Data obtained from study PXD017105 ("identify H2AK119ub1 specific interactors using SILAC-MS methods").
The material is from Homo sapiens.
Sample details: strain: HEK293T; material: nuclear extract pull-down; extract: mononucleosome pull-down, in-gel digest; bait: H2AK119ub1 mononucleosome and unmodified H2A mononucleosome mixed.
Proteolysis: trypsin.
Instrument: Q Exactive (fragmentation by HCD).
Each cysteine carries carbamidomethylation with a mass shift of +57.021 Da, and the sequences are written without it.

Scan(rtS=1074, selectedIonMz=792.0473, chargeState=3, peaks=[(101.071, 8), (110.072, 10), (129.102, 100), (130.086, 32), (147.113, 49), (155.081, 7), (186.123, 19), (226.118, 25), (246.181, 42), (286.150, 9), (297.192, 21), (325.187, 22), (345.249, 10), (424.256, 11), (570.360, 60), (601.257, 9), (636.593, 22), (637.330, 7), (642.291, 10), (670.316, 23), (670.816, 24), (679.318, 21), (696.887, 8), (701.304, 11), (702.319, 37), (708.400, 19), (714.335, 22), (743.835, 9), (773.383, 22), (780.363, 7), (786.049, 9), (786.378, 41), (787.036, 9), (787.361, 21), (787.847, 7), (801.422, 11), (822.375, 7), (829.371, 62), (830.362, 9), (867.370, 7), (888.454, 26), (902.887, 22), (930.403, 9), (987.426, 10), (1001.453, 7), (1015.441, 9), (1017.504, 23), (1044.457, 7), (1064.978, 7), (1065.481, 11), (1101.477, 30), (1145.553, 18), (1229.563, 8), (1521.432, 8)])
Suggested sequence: ERGEEIDTGGGKQESCAPGAVVK 99%
Formula: C96H160N30O38S
Monoisotopic mass: 2373.1231 Da
Mass error: -1.3 ppm
Explained intensity: 82%
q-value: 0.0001
Protein: Regulator of nonsense transcripts 3A (UPF3A, Q9H1J1)
Position in protein: 300-322
Taxon: Homo sapiens
Observed mass: 2373.120 Da
Order taken from the database: E1-R2, G3-E5, P18-A20
Labelled peaks: imm Q (101.071), y1-H2O+ (129.102), y1-NH3+ (130.086), y1+ (147.113), internal-PG (155.081), internal-GK (186.123), internal-APG (226.118), y2+ (246.181), b2+ (286.150), internal-PGAV (325.187), y3+ (345.249), internal-PGAVV (424.256), y6+ (570.360), b5+ (601.257), y12++ (637.330), b13-H2O++ (670.316), b13-NH3++ (670.816), b13++ (679.318), b6+ (714.335), b14++ (743.835), y16++ (773.383), parent-H2O+++ (786.049), parent-NH3+++ (786.378), b15++ (787.361), y8+ (801.422), y17-NH3++ (822.375), b7+ (829.371), b16++ (867.370), y9+ (888.454), b17++ (902.887), b8+ (930.403), b9+ (987.426), b20++ (1015.441), y10+ (1017.504), b10+ (1044.457), b21++ (1064.978), b21++ isotope (1065.481), b11+ (1101.477), y11+ (1145.553), b12+ (1229.563)